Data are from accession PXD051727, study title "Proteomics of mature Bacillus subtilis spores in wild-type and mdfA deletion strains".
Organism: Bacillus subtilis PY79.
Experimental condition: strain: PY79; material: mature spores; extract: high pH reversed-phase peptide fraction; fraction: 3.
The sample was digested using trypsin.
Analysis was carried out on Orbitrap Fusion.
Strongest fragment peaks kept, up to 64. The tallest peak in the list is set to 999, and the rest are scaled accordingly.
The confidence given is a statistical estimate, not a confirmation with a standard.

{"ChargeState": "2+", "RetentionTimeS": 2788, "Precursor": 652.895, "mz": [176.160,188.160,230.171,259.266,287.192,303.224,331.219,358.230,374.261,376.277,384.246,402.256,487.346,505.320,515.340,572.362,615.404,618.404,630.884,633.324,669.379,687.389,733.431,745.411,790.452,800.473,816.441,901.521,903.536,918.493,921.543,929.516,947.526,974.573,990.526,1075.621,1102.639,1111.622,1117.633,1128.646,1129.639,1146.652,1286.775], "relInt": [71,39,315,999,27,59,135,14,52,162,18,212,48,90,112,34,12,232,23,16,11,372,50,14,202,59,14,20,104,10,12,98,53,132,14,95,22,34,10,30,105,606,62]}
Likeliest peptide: [TMT6plex]-TAIGDIEK[TMT6plex]
Certainty: 0.99
Explained intensity: 52%; Cleavages seen: 7 of 7; Protein match: Ribosome-recycling factor (frr, P81101); Location: 73-80; Taxon: Bacillus subtilis; Order not fixed by the main ion series: none
Fragment ions: 687.389 (b5), 230.171 (cleaved tag), 618.404 (y3), 402.256 (b2), 790.452 (y5), 376.277 (y1), 331.219 (b1), 974.573 (y7), 515.340 (b3), 903.536 (y6), 929.516 (b7), 505.320 (y2), 800.473 (b6), 303.224 (a1), 374.261 (a2), 733.431 (y4), 487.346 (a3), 572.362 (b4), 901.521 (a7), 384.246 (b2-H2O), 669.379 (b5-H2O)